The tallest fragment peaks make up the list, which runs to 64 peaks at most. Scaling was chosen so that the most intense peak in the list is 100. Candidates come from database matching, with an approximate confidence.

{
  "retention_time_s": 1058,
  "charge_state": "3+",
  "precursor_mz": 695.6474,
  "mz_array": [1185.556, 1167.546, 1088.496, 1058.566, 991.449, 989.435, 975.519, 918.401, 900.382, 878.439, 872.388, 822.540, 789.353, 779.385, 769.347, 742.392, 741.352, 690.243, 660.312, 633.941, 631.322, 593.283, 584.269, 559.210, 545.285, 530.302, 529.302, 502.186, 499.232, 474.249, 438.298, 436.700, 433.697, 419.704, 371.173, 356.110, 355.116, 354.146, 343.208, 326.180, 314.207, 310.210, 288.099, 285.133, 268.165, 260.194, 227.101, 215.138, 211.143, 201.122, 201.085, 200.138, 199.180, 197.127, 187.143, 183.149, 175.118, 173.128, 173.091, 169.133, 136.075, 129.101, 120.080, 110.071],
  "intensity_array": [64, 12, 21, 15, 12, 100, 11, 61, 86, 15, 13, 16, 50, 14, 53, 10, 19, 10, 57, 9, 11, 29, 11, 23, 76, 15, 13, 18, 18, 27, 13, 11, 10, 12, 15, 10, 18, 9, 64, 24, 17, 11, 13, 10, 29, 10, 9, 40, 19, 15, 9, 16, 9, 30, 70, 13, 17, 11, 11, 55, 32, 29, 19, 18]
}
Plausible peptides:
  GC(+57.02)HFGPIMPVAEEDAMPAR (0.99)
Mods: carbamidomethylation on C2
Molecular formula: C89H137N25O27S3
Calculated monoisotopic mass: 2083.9278 Da
Bonds covered: 14 of 18
Protein: Fructose-1,6-bisphosphate aldolase/phosphatase (fbp, A0A2L1C9W3)
Protein positions: 267-285
Taxon: Methanococcus maripaludis
Annotation: 989.435 (y9) | 900.382 (b8) | 545.285 (y5) | 343.208 (y3) | 1185.556 (y11) | 918.401 (y8) | 660.312 (y6) | 169.133 (int. PV-CO) | 769.347 (b7) | 789.353 (y7) | 197.127 (int. PV) | 593.283 (y11++) | 268.165 (int. GPI) | 474.249 (y4) | 326.180 (y3-NH3) | 559.210 (b5) | 1088.496 (y10) | 741.352 (a7) | 120.080 (imm. F) | 211.143 (int. PI) | 502.186 (b4) | 355.116 (b3) | 110.071 (imm. H) | 499.232 (b9++) | 175.118 (y1) | 371.173 (int. AMPA) | 183.149 (int. PI-CO) | 872.388 (a8) | 1167.546 (b11) | 584.269 (b11++) | 173.091 (int. AE-CO) | 285.133 (int. HF) | 201.085 (int. AE)

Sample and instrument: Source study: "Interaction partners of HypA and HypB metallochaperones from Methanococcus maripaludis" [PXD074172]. Species of origin: Methanococcus maripaludis. The study identifies proteins that interact with the nickel metallochaperones HypA and HypB in the methanogen Methanococcus maripaludis. Strep-tagged HypA or HypB was overexpressed in M. maripaludis and affinity purified, and co-purifying proteins were identified by LC-MS/MS. The digest was prepared with trypsin. Instrument used: Orbitrap Fusion Lumos.